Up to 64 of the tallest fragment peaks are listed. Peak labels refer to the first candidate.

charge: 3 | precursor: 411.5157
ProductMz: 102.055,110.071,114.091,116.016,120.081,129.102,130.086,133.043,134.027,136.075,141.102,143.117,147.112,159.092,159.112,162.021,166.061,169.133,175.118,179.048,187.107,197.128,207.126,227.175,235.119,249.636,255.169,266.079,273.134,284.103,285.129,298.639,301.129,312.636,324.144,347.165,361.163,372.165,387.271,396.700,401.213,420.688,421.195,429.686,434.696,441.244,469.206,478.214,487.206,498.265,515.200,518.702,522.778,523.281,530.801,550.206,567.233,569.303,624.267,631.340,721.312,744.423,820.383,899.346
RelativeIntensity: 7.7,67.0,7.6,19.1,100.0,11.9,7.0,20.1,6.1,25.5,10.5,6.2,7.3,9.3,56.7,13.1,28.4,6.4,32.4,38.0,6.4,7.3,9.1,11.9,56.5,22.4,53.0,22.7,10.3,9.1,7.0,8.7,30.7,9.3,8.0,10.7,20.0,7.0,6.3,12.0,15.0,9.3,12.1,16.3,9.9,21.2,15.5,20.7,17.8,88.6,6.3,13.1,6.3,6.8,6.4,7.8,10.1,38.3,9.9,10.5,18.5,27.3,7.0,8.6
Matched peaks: 110.071 -> imm. H | 120.081 -> imm. F | 133.043 -> imm. C(cam) | 136.075 -> imm. Y | 159.092 -> imm. W | 169.133 -> a2 | 179.048 -> y1 | 197.128 -> b2 | 266.079 -> y2 | 372.165 -> internal HFS | 421.195 -> internal PHW | 487.206 -> internal HWY | 518.702 -> y7 2+ | 550.206 -> y4 | 567.233 -> y8 2+ | 624.267 -> internal HWYH | 820.383 -> b6 | 899.346 -> y6
Best candidate: VPHWYHFSC[Carbamidomethyl], 98%
PTMs: carbamidomethylation on C9; Share of listed intensity explained: 32%; Backbone bonds with an ion: 7 of 8; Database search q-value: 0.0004; Protein match: Poly [ADP-ribose] polymerase 1 (PARP1, P09874); Protein positions: 48-56; Organism: Homo sapiens; Observed mass: 1231.525 Da; Peptide ends: one end was not made by the enzyme

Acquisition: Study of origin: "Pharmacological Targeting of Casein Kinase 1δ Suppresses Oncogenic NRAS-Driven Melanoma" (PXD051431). In terms of species, the sample is from Homo sapiens. Digested with trypsin. Spectra were recorded on Q Exactive using HCD fragmentation.